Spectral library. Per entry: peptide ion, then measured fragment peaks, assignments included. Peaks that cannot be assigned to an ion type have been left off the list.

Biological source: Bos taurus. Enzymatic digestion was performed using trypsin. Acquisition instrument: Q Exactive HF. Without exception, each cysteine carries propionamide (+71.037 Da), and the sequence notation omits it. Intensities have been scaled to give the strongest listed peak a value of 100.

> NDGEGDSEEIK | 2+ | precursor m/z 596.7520
(230.077 100) <b2>
(777.364 83) <y7>
(963.424 65) <y9>
(88.039 60) <D immonium>
(202.083 45) <a2>
(147.113 40) <y1>
(87.056 38) <a1>
(605.313 34) <y5>
(260.196 34) <y2>
(287.098 25) <b3>
(270.071 20) <b3-NH3>
(906.404 16) <y8>
(187.072 15) <internal-GE>
(720.348 13) <y6>
(389.241 11) <y3>
(84.082 11) <K-NH3 immonium>
(129.102 11) <y1-H2O>
(284.088 10) <internal-DGE-H2O>
(302.098 9) <internal-DGE>
(346.125 9) <internal-SEE>
(86.097 9) <L/I immonium>
Estimated probability: 99%

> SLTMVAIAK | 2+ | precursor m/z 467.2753
(86.097 100) <L/I immonium>
(173.128 46) <a2>
(129.102 24) <y1-H2O>
(72.081 24) <V immonium>
(201.124 16) <b2>
(84.081 15) <K-NH3 immonium>
(147.112 13) <y1>
(733.422 12) <y7>
(403.201 7) <internal-TMVA>
(218.150 7) <y2>
(332.164 5) <internal-TMV>
(501.338 5) <y5>
(130.087 5) <y1-NH3>
Estimated probability: 99%

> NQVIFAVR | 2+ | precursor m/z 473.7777
(86.097 100) <L/I immonium>
(605.377 65) <y5>
(704.449 63) <y6>
(243.108 61) <b2>
(492.291 33) <y4>
(226.082 33) <b2-NH3>
(72.081 32) <V immonium>
(342.178 25) <b3>
(175.118 24) <y1>
(87.056 22) <a1>
(345.224 16) <y3>
Estimated probability: 99%

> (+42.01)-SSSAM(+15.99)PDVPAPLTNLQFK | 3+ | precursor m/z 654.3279
(960.550 100) <y8>
(480.779 77) <y8++>
(750.414 70) <y6>
(213.087 69) <internal-PD>
(357.141 66) <b4-H2O>
(1128.642 62) <y10>
(375.151 52) <b4>
(286.104 47) <b3-H2O>
(183.149 41) <internal-PL-CO>
(522.186 37) <b5>
(312.156 37) <internal-PDV>
(863.498 27) <y7>
(471.774 23) <y8-H2O++>
(294.182 21) <y2>
(141.102 21) <internal-PA-CO>
(614.353 20) <y11++>
(169.097 19) <internal-PA>
(211.144 19) <internal-PL>
(649.365 18) <y5>
(459.189 17) <internal-M(+15.99)PDV>
(480.242 16) <internal-PDVPA>
(504.177 16) <b5-H2O>
(199.071 16) <b2-H2O>
(393.144 16) <internal-SSAM(+15.99)>
(1031.591 15) <y9>
(535.326 12) <y4>
(833.338 11) <b8>
(147.113 11) <y1>
(667.374 11) <internal-PLTNLQ>
(564.821 11) <y10++>
(422.240 10) <y3>
(304.115 9) <b3>
(539.316 8) <internal-PLTNL>
(943.536 8) <y8-NH3>
Estimated probability: 99%